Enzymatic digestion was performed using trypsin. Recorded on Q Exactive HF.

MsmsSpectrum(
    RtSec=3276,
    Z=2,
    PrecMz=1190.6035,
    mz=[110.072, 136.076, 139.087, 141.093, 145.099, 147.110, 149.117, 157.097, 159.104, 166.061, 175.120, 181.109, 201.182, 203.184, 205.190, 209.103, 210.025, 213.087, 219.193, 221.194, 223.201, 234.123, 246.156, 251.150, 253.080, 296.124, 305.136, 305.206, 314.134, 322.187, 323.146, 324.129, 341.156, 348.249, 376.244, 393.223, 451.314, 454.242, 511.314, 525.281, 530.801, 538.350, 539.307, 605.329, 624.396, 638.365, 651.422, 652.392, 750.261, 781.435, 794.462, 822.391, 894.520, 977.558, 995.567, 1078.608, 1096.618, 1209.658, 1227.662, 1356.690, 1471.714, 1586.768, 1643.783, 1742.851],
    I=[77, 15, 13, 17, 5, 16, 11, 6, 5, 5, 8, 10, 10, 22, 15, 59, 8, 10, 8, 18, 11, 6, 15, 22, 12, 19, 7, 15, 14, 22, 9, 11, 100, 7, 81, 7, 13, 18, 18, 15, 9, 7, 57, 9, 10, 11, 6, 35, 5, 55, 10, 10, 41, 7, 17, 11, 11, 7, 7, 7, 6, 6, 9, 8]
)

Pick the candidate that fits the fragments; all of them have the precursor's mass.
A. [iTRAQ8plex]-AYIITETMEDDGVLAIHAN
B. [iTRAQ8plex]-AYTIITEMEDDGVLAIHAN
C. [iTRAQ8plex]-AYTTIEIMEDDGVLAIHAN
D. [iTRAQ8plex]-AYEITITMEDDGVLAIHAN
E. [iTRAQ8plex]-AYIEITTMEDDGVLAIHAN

E fits best. The b and y ion matches total 16 for A, 14 for B, 14 for C, 16 for D and 18 for E.

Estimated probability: 0.99
Peaks accounted for:
ion	m/z
imm(H)	110.072
imm(Y)	136.076
internal GV	157.097
internal HA-CO	181.109
internal HA	209.103
internal IH	251.150
internal AIH	322.187
y3-H2O+	323.146
y3-NH3+	324.129
y3+	341.156
a1+	348.249
b1+	376.244
internal AIHA	393.223
y4+	454.242
a2+	511.314
y5+	525.281
b2+	539.307
a3+	624.396
y6+	638.365
b3+	652.392
b4+	781.435
y8+	794.462
b5+	894.520
b6-H2O+	977.558
b6+	995.567
b7-H2O+	1078.608
b7+	1096.618
b8-H2O+	1209.658
b8+	1227.662
b9+	1356.690
b10+	1471.714
b11+	1586.768
b12+	1643.783
b13+	1742.851